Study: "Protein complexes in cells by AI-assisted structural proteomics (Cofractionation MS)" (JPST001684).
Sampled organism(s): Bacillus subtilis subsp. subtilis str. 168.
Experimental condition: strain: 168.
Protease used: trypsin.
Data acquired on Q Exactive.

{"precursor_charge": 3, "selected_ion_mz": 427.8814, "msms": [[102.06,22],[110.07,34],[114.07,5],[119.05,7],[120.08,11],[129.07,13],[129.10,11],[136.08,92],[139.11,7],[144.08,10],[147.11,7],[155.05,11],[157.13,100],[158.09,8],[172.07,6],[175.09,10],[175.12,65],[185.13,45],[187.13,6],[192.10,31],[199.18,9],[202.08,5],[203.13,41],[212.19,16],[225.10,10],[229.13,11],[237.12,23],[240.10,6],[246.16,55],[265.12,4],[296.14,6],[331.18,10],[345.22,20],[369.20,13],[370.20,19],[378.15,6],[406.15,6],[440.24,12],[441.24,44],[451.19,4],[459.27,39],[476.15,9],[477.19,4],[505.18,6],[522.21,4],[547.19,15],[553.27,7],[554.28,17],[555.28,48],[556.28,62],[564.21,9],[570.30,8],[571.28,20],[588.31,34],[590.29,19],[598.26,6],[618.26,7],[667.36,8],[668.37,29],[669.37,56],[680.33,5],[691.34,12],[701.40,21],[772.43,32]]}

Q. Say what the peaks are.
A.
y1 +R	175.12
y2 +A	246.16
y3 +V	345.22
y4 +N	459.27
y5 +E	588.31
y6 +I	701.40
y7 +A	772.43
b2 +NG	172.07
y1-NH3	158.09
y2-NH3	229.13
y5-H2O	570.30
y5-NH3	571.28
b2-NH3	155.05
b6-NH3	564.21
a2	144.08
int. SHA	296.14
imm. E	102.06
imm. H	110.07

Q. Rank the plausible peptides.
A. NGNSHAIENVAR (confidence 99%)